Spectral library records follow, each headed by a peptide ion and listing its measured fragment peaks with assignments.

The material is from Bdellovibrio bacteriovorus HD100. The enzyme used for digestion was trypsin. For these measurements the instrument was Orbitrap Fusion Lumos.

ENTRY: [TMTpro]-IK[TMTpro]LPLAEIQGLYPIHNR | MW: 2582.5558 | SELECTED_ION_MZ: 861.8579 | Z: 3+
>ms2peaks
226.8162   952
226.8323   291
230.1694   168
305.2129   291 "tag ion"
323.2240   153
390.3030   162 "a1"
418.2986   386 "b1"
425.8040   534 "b2^2"
426.2205   225 "y3"
451.3190   160
468.3468   306
482.3449   875 "b3^2"
573.4144   232
587.4139   600 "b5^2"
619.3276   139 "y5-17"
622.9306   488 "b6^2"
636.3555   802 "y5"
673.4534   217
687.4528   999 "b7^2"
729.9951   154
743.9938   392 "b8^2"
799.4186   411 "y6"
808.5180   249
836.5377   379 "b10^2"
856.5181   281
893.5824   241
912.5040   128 "y7"
963.6840   142 "b3"
969.5234   664 "y8"
1080.5565   145 "y9-17"
1084.1367   206
1097.5781   520 "y9"
1210.6654   339 "y10"
1211.6967   364
1212.2174   676
1339.7047   253 "y11"
1410.7421   273 "y12"
1620.8781   547 "y14"
1621.8843   609 "y14 13C"
1734.9691   159
How sure: 99%

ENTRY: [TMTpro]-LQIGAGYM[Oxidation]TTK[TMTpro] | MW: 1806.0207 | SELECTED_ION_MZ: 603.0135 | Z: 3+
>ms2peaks
226.8166   999
226.8325   322
230.1698   195
232.1778   84
305.2149   234 "tag ion"
308.1715   78
323.2252   400
330.2233   143
358.7350   278
376.2511   89
383.7415   110
388.2881   133
390.3043   148 "a1"
418.2980   352 "b1"
433.2742   170
441.2552   90
451.3187   669 "y1"
477.1289   121
505.3302   108
520.3069   79
522.3556   98
546.3573   663 "b2"
552.3679   431 "y2"
585.8523   93
618.4141   478
653.4160   320 "y3"
659.4412   230 "b3"
716.4611   316 "b4"
724.4202   78
731.4960   122
736.4523   158 "y4-64"
745.5099   125
760.1060   100
787.4986   220 "b5"
800.4447   88 "y4"
818.5390   84
823.4901   143
844.5203   461 "b6"
900.5424   83
1077.6251   138
How sure: 99%